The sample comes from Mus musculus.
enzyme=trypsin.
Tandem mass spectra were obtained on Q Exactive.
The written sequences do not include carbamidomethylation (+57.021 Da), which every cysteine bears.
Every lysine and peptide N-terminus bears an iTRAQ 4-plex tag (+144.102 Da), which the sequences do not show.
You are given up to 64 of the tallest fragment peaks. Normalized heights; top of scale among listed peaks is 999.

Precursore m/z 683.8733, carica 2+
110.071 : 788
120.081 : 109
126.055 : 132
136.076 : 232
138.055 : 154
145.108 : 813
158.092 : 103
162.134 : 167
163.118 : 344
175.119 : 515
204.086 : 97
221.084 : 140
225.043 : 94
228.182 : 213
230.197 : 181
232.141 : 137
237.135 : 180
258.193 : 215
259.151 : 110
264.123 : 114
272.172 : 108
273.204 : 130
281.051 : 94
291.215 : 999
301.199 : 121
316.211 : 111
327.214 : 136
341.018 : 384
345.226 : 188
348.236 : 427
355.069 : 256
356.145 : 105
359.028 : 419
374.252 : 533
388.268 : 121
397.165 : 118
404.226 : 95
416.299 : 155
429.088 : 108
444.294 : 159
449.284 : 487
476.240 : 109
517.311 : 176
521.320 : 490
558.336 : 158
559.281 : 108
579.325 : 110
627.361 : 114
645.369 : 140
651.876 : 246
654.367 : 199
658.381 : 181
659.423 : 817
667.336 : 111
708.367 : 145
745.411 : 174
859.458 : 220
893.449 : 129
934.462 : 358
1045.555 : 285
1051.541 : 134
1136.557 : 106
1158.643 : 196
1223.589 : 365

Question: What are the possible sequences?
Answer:
1. LSVNSHFM[Oxidation]K (0.99)

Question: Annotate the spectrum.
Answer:
291.215	y(1)
145.108	intact tag
110.071	H immonium
374.252	y(2)-CH4SO
521.320	y(3)-CH4SO
1045.555	y(8)-CH4SO
651.876	p-CH4SO++
859.458	y(6)-CH4SO
258.193	b(1)
345.226	b(2)
230.197	a(1)
658.381	y(4)-CH4SO
745.411	y(5)-CH4SO
444.294	b(3)
558.336	b(4)
416.299	a(3)
645.369	b(5)
327.214	b(2)-H2O
273.204	y(1)-H2O
627.361	b(5)-H2O
120.081	F immonium